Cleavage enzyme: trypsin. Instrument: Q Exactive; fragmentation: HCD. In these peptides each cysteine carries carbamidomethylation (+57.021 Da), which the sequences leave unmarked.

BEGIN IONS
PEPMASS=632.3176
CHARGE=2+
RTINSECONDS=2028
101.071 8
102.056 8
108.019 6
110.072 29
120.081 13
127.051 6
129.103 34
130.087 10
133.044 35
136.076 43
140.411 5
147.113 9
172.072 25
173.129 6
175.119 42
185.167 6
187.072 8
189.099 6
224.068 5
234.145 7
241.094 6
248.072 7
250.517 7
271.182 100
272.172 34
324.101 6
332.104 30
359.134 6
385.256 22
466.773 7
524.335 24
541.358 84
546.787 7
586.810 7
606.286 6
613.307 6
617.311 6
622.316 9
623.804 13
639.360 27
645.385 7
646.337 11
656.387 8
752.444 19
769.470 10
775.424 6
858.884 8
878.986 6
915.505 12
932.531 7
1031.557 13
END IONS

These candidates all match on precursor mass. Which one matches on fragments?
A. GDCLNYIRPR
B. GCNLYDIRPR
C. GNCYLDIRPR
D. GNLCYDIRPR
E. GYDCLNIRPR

Answer: C

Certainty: 99%
Annotated peaks: immonium C(cam) = 133.044, immonium Y = 136.076, b2+ = 172.072, y1+ = 175.119, y2+ = 272.172, int. CY = 324.101, b3+ = 332.104, y7++ = 466.773, y4-NH3+ = 524.335, y4+ = 541.358, y8++ = 546.787, prec-NH3++ = 623.804, y5-NH3+ = 639.360, y5+ = 656.387, y6-NH3+ = 752.444, y6+ = 769.470, y7-NH3+ = 915.505, y7+ = 932.531